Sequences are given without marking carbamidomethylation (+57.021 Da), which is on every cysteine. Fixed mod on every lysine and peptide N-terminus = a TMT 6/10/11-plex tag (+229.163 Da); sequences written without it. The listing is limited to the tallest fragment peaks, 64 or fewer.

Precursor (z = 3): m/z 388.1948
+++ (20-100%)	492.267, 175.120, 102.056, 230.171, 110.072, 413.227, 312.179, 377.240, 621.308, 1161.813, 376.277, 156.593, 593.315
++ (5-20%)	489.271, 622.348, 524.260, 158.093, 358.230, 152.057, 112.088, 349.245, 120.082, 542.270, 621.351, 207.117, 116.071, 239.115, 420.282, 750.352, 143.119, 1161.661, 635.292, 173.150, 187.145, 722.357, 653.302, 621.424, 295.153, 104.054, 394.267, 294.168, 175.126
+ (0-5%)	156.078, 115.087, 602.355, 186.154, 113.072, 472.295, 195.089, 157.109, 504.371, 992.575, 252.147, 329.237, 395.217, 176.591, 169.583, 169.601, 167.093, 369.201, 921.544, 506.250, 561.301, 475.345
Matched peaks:
  175.120 y1 +R
  312.179 y2 +H
  156.593 y2²⁺
  413.227 y3 +T
  207.117 y3²⁺
  542.270 y4 +E
  377.240 b1 +F
  492.267 b2 +D
  621.308 b3 +E
  750.352 b4 +E
  157.109 y1-H2O
  158.093 y1-NH3
  294.168 y2-H2O
  295.153 y2-NH3
  395.217 y3-H2O
  524.260 y4-H2O
  653.302 y5-H2O
  349.245 a1
  593.315 a3
  722.357 a4
  239.115 int(TH)
  102.056 immonium E
  110.072 immonium H
  112.088 immonium R-NH3
  120.082 immonium F
  230.171 intact tag
Assignment: FDEETHR
Confidence in the match: 99%
Also possible: none in contention
Molecular formula: C47[13C]4H76N13[15N]O17
Mass error: +0.7 ppm
Share of listed intensity explained: 70%
Bond coverage: 6 of 6
Protein match: Dihydrolipoyl dehydrogenase (pdhL, Q0KBV8)
Position in protein: 523-529
Species: Cupriavidus necator
Measured neutral mass: 1161.563 Da
Termini: one end was not made by the enzyme
Order not shown by the fragments: none

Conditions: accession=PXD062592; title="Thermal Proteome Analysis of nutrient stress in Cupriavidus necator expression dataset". The sample was obtained from Cupriavidus necator H16. Sample conditions: strain: H16; material: cells. Cleavage enzyme: trypsin. Run on Q Exactive. Peaks come from MaxQuant's processed lists, in which most multiply charged fragments are given as 1+.